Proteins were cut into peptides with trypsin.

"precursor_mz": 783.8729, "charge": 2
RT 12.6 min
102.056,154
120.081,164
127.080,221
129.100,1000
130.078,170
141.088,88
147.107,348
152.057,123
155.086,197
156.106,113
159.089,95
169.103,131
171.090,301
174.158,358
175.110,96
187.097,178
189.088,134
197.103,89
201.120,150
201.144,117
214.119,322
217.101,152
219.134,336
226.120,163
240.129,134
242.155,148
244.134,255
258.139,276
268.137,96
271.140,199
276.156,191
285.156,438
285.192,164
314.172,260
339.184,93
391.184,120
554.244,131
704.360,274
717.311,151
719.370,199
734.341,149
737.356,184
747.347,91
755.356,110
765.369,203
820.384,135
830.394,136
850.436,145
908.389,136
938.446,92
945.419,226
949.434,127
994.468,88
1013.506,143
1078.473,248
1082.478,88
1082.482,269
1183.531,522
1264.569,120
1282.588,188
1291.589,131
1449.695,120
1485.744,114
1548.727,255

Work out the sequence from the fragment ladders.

The precursor m/z of 783.8729 at charge 2+ translates to a neutral mass of 1565.731 Da.

y series, read from the C-terminus, starting from water plus a proton (19.018):
y2 276.156: +257.138 = possibly E + K, or R + T (order not shown)
y3 391.184: +115.028 = D
y4 554.244: +163.060 = Y
y5 717.311: +163.067 = Y
y6 830.394: +113.083 = L/I
y7 945.419: +115.025 = D
y8 1082.478: +137.059 = H
y9 1183.531: +101.053 = T
y10 1282.588: +99.057 = V
MH+ minus the last y ion: 284.15 = possibly Q + R (order not shown)

b series, reading in from the N-terminus, initial value a proton (1.007):
b2 214.119: +213.112 = possibly G + R, or N + V (order not shown)
b3 285.156: +71.037 = A
b 737.356: +452.200 = unidentified residues
b 850.436: +113.080 = L/I
b 1013.506: +163.070 = Y
b 1291.589: +278.083 = possibly D + Y, or M + M(+15.99) (order not shown)
Step from the final b ion to the whole peptide (MH+ - H2O): 257.14 = possibly E + K, or R + T (order not shown)

Reading, N- to C-terminus: (213.112 Da)AVTHDLYYD(257.138 Da) (unresolved stretches are given as masses). L is written for L/I.

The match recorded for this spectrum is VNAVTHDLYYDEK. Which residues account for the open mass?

- VN: calculated 213.111, observed 213.112
- EK: calculated 257.138, observed 257.138
Its calculated mass is 1565.736 Da, and the precursor gives 1565.731.

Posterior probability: 99%
Fragment matches:
  102.056 E immonium
  214.119 b2
  276.156 y2
  285.156 b3
  391.184 y3
  554.244 y4
  717.311 y5
  734.341 y12++
  737.356 b7
  830.394 y6
  850.436 b8
  945.419 y7
  1013.506 b9
  1082.478 y8
  1183.531 y9
  1264.569 y10-H2O
  1282.588 y10
  1291.589 b11